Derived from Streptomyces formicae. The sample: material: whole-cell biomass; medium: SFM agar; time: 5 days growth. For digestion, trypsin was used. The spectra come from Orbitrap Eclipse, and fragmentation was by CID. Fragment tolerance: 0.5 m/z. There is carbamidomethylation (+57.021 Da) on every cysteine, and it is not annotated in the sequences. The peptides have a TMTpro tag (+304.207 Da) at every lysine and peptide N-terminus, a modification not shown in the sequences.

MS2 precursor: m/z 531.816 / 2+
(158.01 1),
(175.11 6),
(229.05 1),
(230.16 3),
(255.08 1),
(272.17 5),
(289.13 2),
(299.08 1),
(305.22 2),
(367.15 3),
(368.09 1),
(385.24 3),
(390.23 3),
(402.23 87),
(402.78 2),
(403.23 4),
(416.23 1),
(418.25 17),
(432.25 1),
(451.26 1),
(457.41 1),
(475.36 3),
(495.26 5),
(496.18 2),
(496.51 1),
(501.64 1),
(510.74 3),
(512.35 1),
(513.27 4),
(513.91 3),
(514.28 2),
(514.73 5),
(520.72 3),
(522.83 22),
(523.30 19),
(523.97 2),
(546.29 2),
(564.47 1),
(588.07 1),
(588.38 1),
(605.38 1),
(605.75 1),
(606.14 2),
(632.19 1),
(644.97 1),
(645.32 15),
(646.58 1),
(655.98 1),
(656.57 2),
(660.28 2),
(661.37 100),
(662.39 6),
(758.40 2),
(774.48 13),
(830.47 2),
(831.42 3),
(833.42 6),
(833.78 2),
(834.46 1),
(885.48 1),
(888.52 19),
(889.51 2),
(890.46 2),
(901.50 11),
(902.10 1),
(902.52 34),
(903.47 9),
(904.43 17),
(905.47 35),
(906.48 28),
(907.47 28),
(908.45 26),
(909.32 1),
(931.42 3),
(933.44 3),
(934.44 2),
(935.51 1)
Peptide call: LGADLNR
Match confidence: 0.99
Modifications: only the fixed ones | Molecular formula: C39[13C]7H80N12[15N]2O14 | Bonds covered: 6 of 6 | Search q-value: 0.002 | Observed mass: 1061.617 Da | Residues the ladder does not order: none
Fragment annotation:
175.11,y1
272.17,y2-NH3
289.13,y2
385.24,y3-NH3
390.23,a1
402.23,y3
418.25,b1
475.36,b2
522.83,precursor-H2O++
546.29,b3
645.32,y6
661.37,b4
662.39,b4 isotope
774.48,b5
888.52,b6
889.51,b6 isotope